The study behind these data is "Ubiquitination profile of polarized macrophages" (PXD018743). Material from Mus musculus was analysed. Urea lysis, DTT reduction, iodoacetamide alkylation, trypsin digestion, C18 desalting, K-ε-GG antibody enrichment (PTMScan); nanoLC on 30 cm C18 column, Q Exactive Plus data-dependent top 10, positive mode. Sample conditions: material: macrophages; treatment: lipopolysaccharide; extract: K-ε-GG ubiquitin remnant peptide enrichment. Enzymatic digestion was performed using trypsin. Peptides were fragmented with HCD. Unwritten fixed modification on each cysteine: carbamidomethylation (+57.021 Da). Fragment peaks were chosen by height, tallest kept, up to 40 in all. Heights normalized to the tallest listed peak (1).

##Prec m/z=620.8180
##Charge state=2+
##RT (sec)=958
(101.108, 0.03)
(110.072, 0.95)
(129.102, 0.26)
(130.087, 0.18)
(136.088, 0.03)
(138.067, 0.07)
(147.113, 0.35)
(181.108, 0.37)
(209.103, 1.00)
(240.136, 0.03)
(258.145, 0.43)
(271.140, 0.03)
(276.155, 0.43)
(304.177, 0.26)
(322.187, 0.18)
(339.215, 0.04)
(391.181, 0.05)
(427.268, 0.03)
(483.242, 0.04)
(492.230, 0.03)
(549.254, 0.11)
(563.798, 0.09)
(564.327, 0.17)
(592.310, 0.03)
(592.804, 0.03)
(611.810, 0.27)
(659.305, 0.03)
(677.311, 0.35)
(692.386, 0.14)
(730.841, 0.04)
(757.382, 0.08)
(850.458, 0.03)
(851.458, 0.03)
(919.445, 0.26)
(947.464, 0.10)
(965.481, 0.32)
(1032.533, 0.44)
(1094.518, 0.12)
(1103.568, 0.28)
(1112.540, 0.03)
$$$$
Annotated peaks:
  101.108 imm(K)
  110.072 imm(H)
  129.102 y1-H2O+
  130.087 y1-NH3+
  147.113 y1+
  181.108 a2+
  209.103 b2+
  258.145 y2-H2O+
  276.155 y2+
  304.177 b3-H2O+
  322.187 b3+
  391.181 y3+
  427.268 int. ALK[GG]
  483.242 b9++
  492.230 y4+
  549.254 y5+
  564.327 b4+
  611.810 prec-H2O++
  659.305 y7-H2O+
  677.311 y7+
  692.386 b6+
  850.458 b8+
  919.445 y8+
  947.464 b9-H2O+
  965.481 b9+
  1032.533 y9+
  1094.518 b10+
  1103.568 y10+
Possible identities: {"HALK[GG]GAGTDEK": "99%"}
Modified residues: a diglycine remnant of ubiquitin on K4
Molecular formula: C51H85N17O19
Calculated mass: 1239.6208 Da
Bond coverage: 9 of 10
Protein's organism: Mus musculus